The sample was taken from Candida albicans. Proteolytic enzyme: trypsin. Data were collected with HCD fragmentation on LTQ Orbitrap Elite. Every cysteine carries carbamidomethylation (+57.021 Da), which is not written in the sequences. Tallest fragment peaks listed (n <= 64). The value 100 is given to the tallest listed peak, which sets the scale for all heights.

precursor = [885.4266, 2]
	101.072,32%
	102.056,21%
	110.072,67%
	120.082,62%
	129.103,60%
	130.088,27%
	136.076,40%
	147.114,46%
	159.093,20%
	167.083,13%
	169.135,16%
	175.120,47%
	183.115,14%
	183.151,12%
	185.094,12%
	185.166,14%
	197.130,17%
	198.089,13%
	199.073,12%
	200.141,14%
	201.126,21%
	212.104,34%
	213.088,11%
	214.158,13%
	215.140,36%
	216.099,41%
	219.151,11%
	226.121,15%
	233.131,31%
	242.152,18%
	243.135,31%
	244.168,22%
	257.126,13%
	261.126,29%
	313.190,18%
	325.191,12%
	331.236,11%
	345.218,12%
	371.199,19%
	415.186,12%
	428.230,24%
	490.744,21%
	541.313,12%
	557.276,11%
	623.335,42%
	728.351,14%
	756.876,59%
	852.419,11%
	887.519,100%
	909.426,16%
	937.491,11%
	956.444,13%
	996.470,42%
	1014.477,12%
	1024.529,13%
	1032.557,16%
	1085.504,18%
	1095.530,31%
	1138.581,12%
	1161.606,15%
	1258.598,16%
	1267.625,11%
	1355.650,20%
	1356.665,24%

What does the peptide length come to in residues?
Number of residues: 16.

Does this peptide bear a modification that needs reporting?
No, none.

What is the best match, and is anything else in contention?
LEGDPYVSGAQDYLDK - 0.90

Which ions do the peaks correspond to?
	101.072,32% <imm(Q)>
	102.056,21% <imm(E)>
	110.072,67% <none>
	120.082,62% <none>
	129.103,60% <y1-H2O>
	130.088,27% <y1-NH3>
	136.076,40% <imm(Y)>
	147.114,46% <y1>
	159.093,20% <none>
	167.083,13% <none>
	169.135,16% <none>
	175.120,47% <none>
	183.115,14% <none>
	183.151,12% <none>
	185.094,12% <none>
	185.166,14% <none>
	197.130,17% <none>
	198.089,13% <int(SGA-H2O)>
	199.073,12% <none>
	200.141,14% <none>
	201.126,21% <none>
	212.104,34% <none>
	213.088,11% <none>
	214.158,13% <none>
	215.140,36% <a2>
	216.099,41% <int(SGA)>
	219.151,11% <none>
	226.121,15% <none>
	233.131,31% <none>
	242.152,18% <none>
	243.135,31% <b2>
	244.168,22% <none>
	257.126,13% <int(GAQ)>
	261.126,29% <none>
	313.190,18% <none>
	325.191,12% <none>
	331.236,11% <none>
	345.218,12% <none>
	371.199,19% <none>
	415.186,12% <b4>
	428.230,24% <none>
	490.744,21% <none>
	541.313,12% <none>
	557.276,11% <none>
	623.335,42% <none>
	728.351,14% <none>
	756.876,59% <none>
	852.419,11% <y7>
	887.519,100% <none>
	909.426,16% <y8>
	937.491,11% <none>
	956.444,13% <none>
	996.470,42% <y9>
	1014.477,12% <none>
	1024.529,13% <none>
	1032.557,16% <none>
	1085.504,18% <none>
	1095.530,31% <y10>
	1138.581,12% <none>
	1161.606,15% <none>
	1258.598,16% <y11>
	1267.625,11% <none>
	1355.650,20% <y12>
	1356.665,24% <y12+i>

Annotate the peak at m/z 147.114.
m/z 147.114: y1, the last residue (K), charge 1+.

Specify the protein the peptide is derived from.
Glucan 1,3-beta-glucosidase 2 (EXG2, Q5AIA1), residues 131 to 146.